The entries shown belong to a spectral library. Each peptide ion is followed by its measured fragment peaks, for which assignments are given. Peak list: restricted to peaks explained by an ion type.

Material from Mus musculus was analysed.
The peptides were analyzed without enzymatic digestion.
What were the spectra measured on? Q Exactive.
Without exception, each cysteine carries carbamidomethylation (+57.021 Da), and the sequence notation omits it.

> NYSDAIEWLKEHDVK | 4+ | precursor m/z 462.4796
102.055 216 imm E
110.071 178 imm H
129.102 999 y1-H2O
130.086 208 y1-NH3
136.075 866 imm Y
147.112 386 y1
159.091 301 imm W
246.180 583 y2
250.118 590 a2
261.086 213 b2-NH3
609.297 130 y5-H2O
627.302 146 y5
755.400 285 y6
868.486 150 y7
1165.589 726 y9-H2O
1183.606 726 y9
1296.693 487 y10
1367.722 572 y11
1482.752 213 y12
Chance of being right: 99%

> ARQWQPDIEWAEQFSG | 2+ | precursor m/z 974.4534
101.071 66 imm Q
120.081 407 imm F
159.091 324 imm W
201.086 107 AE internal
235.108 102 FS internal
310.138 65 y3
387.165 80 EWA internal
420.187 75 y4-H2O
455.210 147 PDIE internal
542.287 60 b4
642.345 65 a5
670.342 999 b5
755.852 82 b12++
882.417 213 b7
893.408 85 b14++
938.947 76 y15++
995.496 284 b8
1124.550 630 b9
1310.611 564 b10
1353.657 73 a11
1381.639 230 b11
1510.670 247 b12
1638.754 77 b13
Chance of being right: 99%

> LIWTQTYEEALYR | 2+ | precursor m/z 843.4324
101.070 286 imm Q
102.056 169 imm E
136.076 800 imm Y
159.092 998 imm W
175.119 189 y1
199.180 581 a2
227.175 216 b2
288.135 207 WT internal
522.301 181 y4
651.347 205 y5
780.393 399 y6
834.425 200 precursor-H2O++
943.446 522 y7
1044.501 999 y8
1155.526 140 y9-NH3
1172.556 601 y9
1273.605 751 y10
1441.677 388 y11-H2O
1459.683 472 y11
Chance of being right: 99%